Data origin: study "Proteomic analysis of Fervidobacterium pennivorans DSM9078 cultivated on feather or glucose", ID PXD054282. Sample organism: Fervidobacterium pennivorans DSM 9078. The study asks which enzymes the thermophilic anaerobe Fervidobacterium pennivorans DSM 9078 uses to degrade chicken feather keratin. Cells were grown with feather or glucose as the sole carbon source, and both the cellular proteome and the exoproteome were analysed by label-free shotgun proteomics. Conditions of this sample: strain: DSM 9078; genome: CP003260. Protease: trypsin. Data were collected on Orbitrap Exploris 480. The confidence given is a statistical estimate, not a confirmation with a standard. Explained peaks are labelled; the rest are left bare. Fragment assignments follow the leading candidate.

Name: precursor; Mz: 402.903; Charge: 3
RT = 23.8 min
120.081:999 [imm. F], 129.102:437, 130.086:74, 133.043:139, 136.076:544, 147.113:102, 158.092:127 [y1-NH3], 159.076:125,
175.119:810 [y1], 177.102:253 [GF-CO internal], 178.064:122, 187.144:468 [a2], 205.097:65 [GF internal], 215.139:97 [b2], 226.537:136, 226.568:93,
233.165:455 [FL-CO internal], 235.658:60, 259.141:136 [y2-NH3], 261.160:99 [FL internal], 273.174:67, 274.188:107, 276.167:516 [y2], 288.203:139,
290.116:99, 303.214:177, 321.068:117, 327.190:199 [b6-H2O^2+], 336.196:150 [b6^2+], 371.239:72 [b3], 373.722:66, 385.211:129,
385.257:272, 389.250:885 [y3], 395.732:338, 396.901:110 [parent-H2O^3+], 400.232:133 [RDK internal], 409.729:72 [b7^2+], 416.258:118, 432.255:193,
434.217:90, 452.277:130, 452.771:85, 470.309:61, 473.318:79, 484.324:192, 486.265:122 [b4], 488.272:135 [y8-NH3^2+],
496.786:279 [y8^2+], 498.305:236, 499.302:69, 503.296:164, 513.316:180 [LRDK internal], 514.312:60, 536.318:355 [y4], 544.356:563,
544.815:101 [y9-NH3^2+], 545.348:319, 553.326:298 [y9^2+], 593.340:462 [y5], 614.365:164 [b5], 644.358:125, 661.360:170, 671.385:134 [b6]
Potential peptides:
- TLRDKGFLTR (confident)
Modifications: none
Molecular formula: C53H91N17O15
Calculated mass: 1205.6881 Da
Matched intensity: 57%
Backbone bonds with an ion: 9 of 9
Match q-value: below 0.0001
Taxon: Fervidobacterium pennivorans
Neutral mass: 1205.687 Da
Residues whose order the peaks leave open: none